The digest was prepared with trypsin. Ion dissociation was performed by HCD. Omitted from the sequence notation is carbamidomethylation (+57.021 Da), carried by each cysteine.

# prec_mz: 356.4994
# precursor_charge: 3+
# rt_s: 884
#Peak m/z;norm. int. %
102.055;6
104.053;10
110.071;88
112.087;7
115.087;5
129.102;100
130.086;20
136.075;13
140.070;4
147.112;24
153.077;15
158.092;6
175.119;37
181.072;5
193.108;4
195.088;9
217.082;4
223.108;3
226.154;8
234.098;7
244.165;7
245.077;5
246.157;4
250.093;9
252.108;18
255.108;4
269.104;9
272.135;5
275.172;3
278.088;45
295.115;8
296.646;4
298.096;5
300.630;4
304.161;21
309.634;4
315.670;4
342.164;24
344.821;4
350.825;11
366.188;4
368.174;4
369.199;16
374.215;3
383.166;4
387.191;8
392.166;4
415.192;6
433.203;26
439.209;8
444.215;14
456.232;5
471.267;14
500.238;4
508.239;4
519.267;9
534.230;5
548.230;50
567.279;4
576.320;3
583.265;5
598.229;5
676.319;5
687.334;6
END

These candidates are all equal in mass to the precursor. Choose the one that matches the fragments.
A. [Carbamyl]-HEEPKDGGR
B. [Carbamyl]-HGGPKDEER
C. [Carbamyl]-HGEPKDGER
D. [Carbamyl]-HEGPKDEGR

B, which is [Carbamyl]-HGGPKDEER. For the b and y ions, the match counts are 3 for A, 10 for B, 5 for C and 4 for D.

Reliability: 99%
Annotation: 175.119 -> y1; 304.161 -> y2; 433.203 -> y3; 548.230 -> y4; 676.319 -> y5; 387.191 -> y6++; 444.215 -> y8++; 181.072 -> b1; 295.115 -> b3; 392.166 -> b4; 158.092 -> y1-NH3; 415.192 -> y3-H2O; 309.634 -> b6-NH3++; 153.077 -> a1; 350.825 -> precursor-NH3+++; 102.055 -> immonium E; 110.071 -> immonium H; 112.087 -> immonium R-NH3